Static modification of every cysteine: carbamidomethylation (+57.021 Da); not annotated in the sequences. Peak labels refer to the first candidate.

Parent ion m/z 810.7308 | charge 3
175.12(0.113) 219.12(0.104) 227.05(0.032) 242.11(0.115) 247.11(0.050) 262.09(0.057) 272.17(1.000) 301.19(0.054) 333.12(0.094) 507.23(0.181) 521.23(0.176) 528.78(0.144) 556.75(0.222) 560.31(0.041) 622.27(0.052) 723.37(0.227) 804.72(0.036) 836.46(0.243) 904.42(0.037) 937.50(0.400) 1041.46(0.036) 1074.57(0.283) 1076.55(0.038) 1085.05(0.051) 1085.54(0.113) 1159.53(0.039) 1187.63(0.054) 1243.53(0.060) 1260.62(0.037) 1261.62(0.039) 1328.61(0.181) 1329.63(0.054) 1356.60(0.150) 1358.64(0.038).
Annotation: 175.12 (y1 +R), 560.31 (y5), 723.37 (y6 +Y), 836.46 (y7 +L), 937.50 (y8 +T), 1074.57 (y9 +H), 1085.05 (y20++), 262.09 (b2 +TC), 333.12 (b3 +A), 1041.46 (b10), 521.23 (b10++), 556.75 (b11++ +A), 1243.53 (b12 +M), 622.27 (b12++), 1356.60 (b13 +L), 528.78 (y9-H2O++), 1328.61 (a13), 804.72 (p-H2O+++), 1085.54 (y20++ iso1)
Best hit: TCAAADRTGHAMLHTLYGQSLR
How sure: almost certain
Molecular formula: C101H164N34O32S2
Calculated mass: 2429.1692 Da
Precursor error: +0.6 ppm
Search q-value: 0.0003
Measured neutral mass: 2429.171 Da
Order taken from the database: T1-C2, A4-H10, G18-L21

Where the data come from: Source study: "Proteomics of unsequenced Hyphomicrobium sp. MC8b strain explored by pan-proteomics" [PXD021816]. The sample was sourced from Hyphomicrobium sp. MC8b. The sample: strain: MC8b; material: cells; medium: mineral minimal medium; time: exponential phase; genome: PRJEB40967. The digesting enzyme was trypsin. Instrument used: Q Exactive HF.